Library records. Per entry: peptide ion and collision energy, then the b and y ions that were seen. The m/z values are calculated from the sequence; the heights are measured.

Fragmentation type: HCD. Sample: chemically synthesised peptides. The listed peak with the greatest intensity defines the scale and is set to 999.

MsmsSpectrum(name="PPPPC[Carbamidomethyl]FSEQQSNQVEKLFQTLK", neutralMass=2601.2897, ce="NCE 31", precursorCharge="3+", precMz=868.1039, peak_mz=[147.113, 195.113, 260.197, 361.245, 389.218, 439.279, 489.303, 503.800, 549.249, 553.334, 617.364, 636.372, 674.385, 696.317, 717.901, 749.456, 781.930, 783.349, 877.551, 912.392, 953.997, 983.970, 1006.593, 1040.451, 1057.504, 1105.662, 1156.073, 1168.509, 1204.599, 1233.720, 1253.126, 1255.541, 1347.763, 1369.584, 1434.795, 1596.711, 1725.754], intensity=[706, 688, 387, 454, 75, 205, 324, 90, 188, 180, 128, 597, 188, 367, 237, 507, 67, 167, 483, 520, 67, 131, 958, 460, 133, 471, 309, 331, 999, 141, 132, 148, 178, 127, 128, 101, 93], annotation=["y1", "b2", "y2", "y3", "b4", "y7²⁺", "y4", "y8²⁺", "b5", "y9²⁺", "y10²⁺", "y5", "y11²⁺", "b6", "y12²⁺", "y6", "y13²⁺", "b7", "y7", "b8", "y16²⁺", "b17²⁺", "y8", "b9", "b18²⁺", "y9", "y19²⁺", "b10", "y20²⁺", "y10", "y21²⁺", "b11", "y11", "b12", "y12", "b14", "b15"])

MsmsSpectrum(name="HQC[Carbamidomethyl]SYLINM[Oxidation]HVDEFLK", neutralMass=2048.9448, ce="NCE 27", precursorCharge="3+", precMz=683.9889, peak_mz=[147.113, 260.197, 266.125, 338.629, 395.171, 407.265, 426.155, 444.235, 451.713, 513.187, 517.752, 536.308, 574.774, 582.252, 631.316, 650.782, 651.335, 676.251, 687.858, 700.316, 750.403, 757.829, 769.390, 789.335, 812.906, 822.351, 887.462, 892.921, 895.885, 902.419, 952.427, 956.950, 1016.462, 1034.498, 1148.541, 1163.497, 1261.625], intensity=[895, 330, 862, 85, 131, 282, 91, 339, 142, 98, 230, 421, 544, 158, 268, 359, 569, 506, 185, 344, 513, 415, 90, 999, 176, 630, 647, 665, 903, 523, 365, 281, 249, 140, 425, 105, 132], annotation=["y1", "y2", "b2", "b5²⁺", "b6²⁺", "y3", "b3", "y7²⁺", "b7²⁺", "b4", "y8²⁺", "y4", "y9²⁺", "b9²⁺", "y10²⁺", "b10²⁺", "y5", "b5", "y11²⁺", "b11²⁺", "y6", "b12²⁺", "y12²⁺", "b6", "y13²⁺", "b13²⁺", "y7", "y14²⁺", "b14²⁺", "b7", "b15²⁺", "y15²⁺", "b8", "y8", "y9", "b9", "y10"])

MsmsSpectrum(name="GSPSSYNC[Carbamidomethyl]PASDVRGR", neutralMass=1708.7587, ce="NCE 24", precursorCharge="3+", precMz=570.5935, peak_mz=[145.061, 242.114, 244.159, 329.146, 416.178, 429.233, 487.310, 509.248, 566.270, 579.241, 647.802, 691.318, 734.833, 739.820, 783.360], intensity=[133, 10, 162, 53, 42, 100, 14, 125, 334, 14, 486, 767, 835, 195, 999], annotation=["b2", "b3", "y4²⁺", "b4", "b5", "y8²⁺", "y4", "y9²⁺", "y10²⁺", "b6", "y11²⁺", "y12²⁺", "y13²⁺", "b14²⁺", "y14²⁺"])